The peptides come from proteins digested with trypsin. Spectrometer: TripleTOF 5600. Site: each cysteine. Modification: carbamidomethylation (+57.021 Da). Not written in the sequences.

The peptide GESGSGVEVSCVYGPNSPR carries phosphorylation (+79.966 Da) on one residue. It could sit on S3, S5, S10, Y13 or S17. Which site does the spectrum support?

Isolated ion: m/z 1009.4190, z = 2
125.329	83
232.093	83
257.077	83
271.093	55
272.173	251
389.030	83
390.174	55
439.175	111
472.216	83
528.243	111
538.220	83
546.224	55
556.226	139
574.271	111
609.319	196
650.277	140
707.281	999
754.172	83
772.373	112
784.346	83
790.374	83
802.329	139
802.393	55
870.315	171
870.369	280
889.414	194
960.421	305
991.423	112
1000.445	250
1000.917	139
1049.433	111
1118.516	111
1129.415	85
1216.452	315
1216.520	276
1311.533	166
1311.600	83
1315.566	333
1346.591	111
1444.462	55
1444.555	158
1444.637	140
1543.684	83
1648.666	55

The modified site is S17, giving GESGSGVEVSCVYGPNS(ph)PR. On the basis of y3 at 439.175, y5 at 650.277 and y6 at 707.281, the site that fits is S17, not Y13. The observation of y6 at 707.281, y7 at 870.369 and b10 at 889.414 is consistent with S17 and inconsistent with S10. The site that agrees with y6 at 707.281, y7 at 870.369 and y11 at 1315.566 is S17 and not S5.

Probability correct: 99%
Fragment annotation: 232.09 [int SGS] | 272.17 [y2] | 439.18 [y3] | 556.23 [y9-H2O²⁺] | 609.32 [y6-H3PO4] | 650.28 [y5] | 707.28 [y6] | 772.37 [y7-H3PO4] | 784.35 [b9-H2O] | 870.37 [y7] | 889.41 [b10] | 960.42 [precursor-H3PO4²⁺] | 1000.45 [precursor-H2O²⁺] | 1000.92 [precursor-NH3²⁺] | 1049.43 [b11] | 1118.52 [y10-H3PO4] | 1216.52 [y10] | 1315.57 [y11] | 1444.64 [y12] | 1543.68 [y13]